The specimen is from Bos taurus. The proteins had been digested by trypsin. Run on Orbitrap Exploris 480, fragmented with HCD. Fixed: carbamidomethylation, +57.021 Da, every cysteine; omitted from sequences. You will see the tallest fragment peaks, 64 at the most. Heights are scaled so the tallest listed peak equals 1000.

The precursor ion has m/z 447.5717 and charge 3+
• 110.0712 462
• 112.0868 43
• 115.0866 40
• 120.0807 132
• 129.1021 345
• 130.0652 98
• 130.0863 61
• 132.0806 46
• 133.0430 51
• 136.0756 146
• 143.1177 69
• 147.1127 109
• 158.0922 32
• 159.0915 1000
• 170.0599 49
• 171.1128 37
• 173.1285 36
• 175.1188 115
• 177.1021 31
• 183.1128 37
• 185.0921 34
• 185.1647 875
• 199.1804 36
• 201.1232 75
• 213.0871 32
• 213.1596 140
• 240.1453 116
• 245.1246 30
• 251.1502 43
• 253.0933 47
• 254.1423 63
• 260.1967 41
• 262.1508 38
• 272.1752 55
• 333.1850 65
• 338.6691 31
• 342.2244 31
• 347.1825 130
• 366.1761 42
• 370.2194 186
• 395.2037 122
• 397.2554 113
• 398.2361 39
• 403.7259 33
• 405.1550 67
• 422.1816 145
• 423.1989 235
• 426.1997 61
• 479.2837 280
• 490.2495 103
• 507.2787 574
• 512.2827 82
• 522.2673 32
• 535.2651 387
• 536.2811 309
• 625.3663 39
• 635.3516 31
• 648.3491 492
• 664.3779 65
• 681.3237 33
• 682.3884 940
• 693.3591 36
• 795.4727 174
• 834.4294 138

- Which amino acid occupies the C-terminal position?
  Arginine, i.e. R.

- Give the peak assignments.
  110.0712  imm H
112.0868  imm R-17
120.0807  b2-17^2+
133.0430  imm C(cam)
158.0922  y1-17
159.0915  imm W
175.1188  y1
177.1021  b3-17^2+
245.1246  y2-17
254.1423  b4^2+
262.1508  y2
338.6691  b5-17^2+
342.2244  a3
347.1825  b5^2+
370.2194  b3
403.7259  b6^2+
405.1550  y3-17
422.1816  y3
479.2837  a4
490.2495  b4-17
507.2787  b4
535.2651  y4
648.3491  y5
693.3591  b5
834.4294  y6

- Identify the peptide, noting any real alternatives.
    RVNHWLICSR (99%)